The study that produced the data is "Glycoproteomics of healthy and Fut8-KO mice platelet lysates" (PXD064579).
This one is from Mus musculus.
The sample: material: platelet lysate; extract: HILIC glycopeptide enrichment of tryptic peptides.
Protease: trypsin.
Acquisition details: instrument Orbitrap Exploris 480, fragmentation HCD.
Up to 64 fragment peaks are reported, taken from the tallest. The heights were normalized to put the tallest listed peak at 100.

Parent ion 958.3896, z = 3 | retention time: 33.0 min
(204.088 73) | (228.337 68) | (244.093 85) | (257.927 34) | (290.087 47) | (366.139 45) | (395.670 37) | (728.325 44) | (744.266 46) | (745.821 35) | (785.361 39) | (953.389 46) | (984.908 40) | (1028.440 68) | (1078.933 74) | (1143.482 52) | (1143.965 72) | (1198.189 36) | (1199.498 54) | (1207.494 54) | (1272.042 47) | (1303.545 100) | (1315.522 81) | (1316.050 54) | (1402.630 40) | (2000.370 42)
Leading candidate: DQSEQETSDADQHVTSNASDSESSYR
Probability: 0.90
Monoisotopic mass: 2872.1503 Da
Explained intensity: 48%
Fragment annotation: 728.33 = y(6)+; 1303.55 = y(12)+; 1402.63 = y(13)+; 984.91 = y(18)++; 1028.44 = y(19)++; 1078.93 = y(20)++; 1143.48 = y(21)++; 1207.49 = y(22)++; 1272.04 = y(23)++; 1315.52 = y(24)++; 244.09 = b(2)+